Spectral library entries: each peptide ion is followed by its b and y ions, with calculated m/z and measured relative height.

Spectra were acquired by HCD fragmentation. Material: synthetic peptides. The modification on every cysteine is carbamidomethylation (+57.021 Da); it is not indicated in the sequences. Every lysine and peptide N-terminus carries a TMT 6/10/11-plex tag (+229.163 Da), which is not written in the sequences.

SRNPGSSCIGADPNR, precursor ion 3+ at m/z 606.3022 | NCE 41
175.1190 240 "y1"
237.1553 70 "b2++"
289.1619 20 "y2"
294.1768 30 "b3++"
317.2022 10 "b1"
342.7032 10 "b4++"
371.2139 10 "b5++"
386.2146 1000 "y3"
414.7299 20 "b6++"
458.2459 30 "b7++"
473.3033 30 "b2"
501.2416 10 "y4"
538.2612 180 "b8++"
572.2787 10 "y5"
587.3463 20 "b3"
594.8033 50 "b9++"
623.3140 140 "b10++"
629.3002 100 "y6"
658.8326 40 "b11++"
716.3460 220 "b12++"
742.3842 40 "y7"
902.4149 20 "y8"
915.4846 10 "b7"
989.4469 20 "y9"
1075.5153 10 "b8"
1076.4789 10 "y10"
1133.5004 10 "y11"
1230.5531 20 "y12"

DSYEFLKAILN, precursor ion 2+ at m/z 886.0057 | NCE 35
246.1448 20 "y2"
345.1971 260 "b1"
432.2292 120 "b2"
595.2925 90 "b3"
671.3764 670 "b7++"
706.8950 1000 "b8++"
724.3351 220 "b4"
763.4370 880 "b9++"
787.5239 100 "y5"
819.9790 400 "b10++"
871.4035 170 "b5"
900.6080 50 "y6"
984.4876 140 "b6"
1047.6764 50 "y7"
1176.7190 30 "y8"
1339.7823 20 "y9"
1341.7455 10 "b7"
1426.8143 30 "y10"

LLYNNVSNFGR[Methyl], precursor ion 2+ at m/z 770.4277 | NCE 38
189.1346 340 "y1"
246.1561 60 "y2"
343.2543 1000 "b1"
393.2245 70 "y3"
456.3383 580 "b2"
507.2674 50 "y4"
594.2994 120 "y5"
619.4017 220 "b3"
693.3679 70 "y6"
733.4446 200 "b4"
807.4108 90 "y7"
847.4875 280 "b5"
921.4537 150 "y8"
946.5559 90 "b6"
1033.5880 60 "b7"
1084.5171 260 "y9"
1147.6309 70 "b8"
1197.6011 270 "y10"
1294.6993 30 "b9"
1351.7208 40 "b10"

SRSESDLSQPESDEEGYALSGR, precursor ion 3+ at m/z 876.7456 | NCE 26
175.1190 30 "y1"
232.1404 30 "y2"
319.1725 70 "y3"
345.1926 50 "b4++"
432.2565 50 "y4"
446.2221 550 "b6++"
502.7641 60 "b7++"
503.2936 80 "y5"
546.2802 110 "b8++"
610.3094 1000 "b9++"
658.8358 40 "b10++"
666.3569 20 "y6"
705.3126 480 "y13++"
723.3571 380 "b11++"
766.8731 80 "b12++"
824.3866 250 "b13++"
852.4210 140 "y8"
888.9079 110 "b14++"
891.4370 60 "b6"
953.4292 150 "b15++"
981.4636 170 "y9"
981.9399 50 "b16++"
1004.5210 40 "b7"
1063.4716 70 "b17++"
1091.5530 80 "b8"
1096.4906 100 "y10"
1098.9901 60 "b18++"
1155.5322 60 "b19++"
1156.5173 20 "y21++"
1183.5226 170 "y11"
1219.6116 310 "b9"
1227.5590 40 "b21++"
1312.5652 60 "y12"
1409.6179 440 "y13"
1737.7926 50 "y16"

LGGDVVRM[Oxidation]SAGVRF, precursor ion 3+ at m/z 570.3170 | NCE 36
166.0863 10 "y1"
343.2543 10 "b1"
463.7847 50 "b7++"
478.2773 10 "y4"
549.3143 1000 "y5"
569.3135 40 "y10++"
572.3242 140 "b4"
636.3464 20 "y6"
644.8477 10 "b11++"
671.3926 50 "b5"

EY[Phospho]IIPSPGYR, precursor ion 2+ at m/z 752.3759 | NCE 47
175.1190 790 "y1"
290.1479 150 "y5++"
338.1823 110 "y2"
359.2128 1000 "b1"
395.2037 60 "y3"
492.2565 450 "y4"
579.2885 70 "y5"
602.2424 940 "b2"
676.3413 390 "y6"
715.3265 500 "b3"
789.4254 60 "y7"
828.4106 180 "b4"
902.5094 30 "y8"
1329.6329 10 "b9"

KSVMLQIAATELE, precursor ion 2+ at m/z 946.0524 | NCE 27
148.0604 10 "y1"
261.1445 60 "y2"
390.1871 10 "y3"
491.2348 20 "y4"
562.2719 10 "y5"
573.3595 110 "b6++"
587.4281 20 "b1"
629.9015 200 "b7++"
633.3090 20 "y6"
665.4200 320 "b8++"
700.9386 380 "b9++"
751.4625 290 "b10++"
773.5286 10 "b3"
815.9838 1000 "b11++"
872.5258 410 "b12++"
904.5690 20 "b4"
1017.6531 30 "b5"
1145.7117 40 "b6"
1258.7958 50 "b7"
1329.8329 40 "b8"
1400.8700 30 "b9"

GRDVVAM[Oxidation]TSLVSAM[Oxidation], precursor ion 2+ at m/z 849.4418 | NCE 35
166.0532 1000 "y1"
237.0903 400 "y2"
324.1224 270 "y3"
423.1908 80 "y4"
443.2928 40 "b2"
487.7682 80 "b7++"
538.2920 100 "b8++"
558.3197 230 "b3"
581.8080 640 "b9++"
638.3500 630 "b10++"
657.3881 50 "b4"
687.8843 370 "b11++"
731.4003 190 "b12++"
756.4565 80 "b5"
766.9188 50 "b13++"
827.4937 90 "b6"
974.5291 30 "b7"
1162.6088 40 "b9"
1275.6929 80 "b10"
1374.7612 60 "b11"

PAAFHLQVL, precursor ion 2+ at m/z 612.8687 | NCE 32
132.1019 40 "y1"
231.1703 20 "y2"
359.2289 20 "y3"
377.2159 770 "b5++"
433.7579 450 "b6++"
469.2972 40 "b3"
497.7872 1000 "b7++"
547.3214 280 "b8++"
609.3719 20 "y5"
616.3656 400 "b4"
753.4245 180 "b5"
866.5086 90 "b6"

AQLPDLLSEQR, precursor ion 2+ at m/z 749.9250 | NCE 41
175.1190 360 "y1"
301.2073 490 "b1"
303.1775 520 "y2"
429.2659 1000 "b2"
432.2201 40 "y3"
519.2521 80 "y4"
542.3500 480 "b3"
632.3362 60 "y5"
639.4027 10 "b4"
745.4203 660 "y6"
754.4297 630 "b5"
860.4472 40 "y7"
867.5137 220 "b6"
957.5000 310 "y8"
980.5978 60 "b7"
1067.6299 20 "b8"
1070.5841 80 "y9"
1196.6724 20 "b9"
1198.6426 60 "y10"

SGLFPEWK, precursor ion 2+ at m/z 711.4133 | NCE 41
317.2022 210 "b1"
374.2237 600 "b2"
376.2757 420 "y1"
394.7289 10 "y4++"
487.3078 1000 "b3"
562.3550 520 "y2"
634.3762 580 "b4"
691.3976 110 "y3"
731.4290 20 "b5"
788.4504 820 "y4"
860.4716 170 "b6"
935.5188 140 "y5"
1046.5509 20 "b7"
1048.6029 20 "y6"
1105.6244 40 "y7"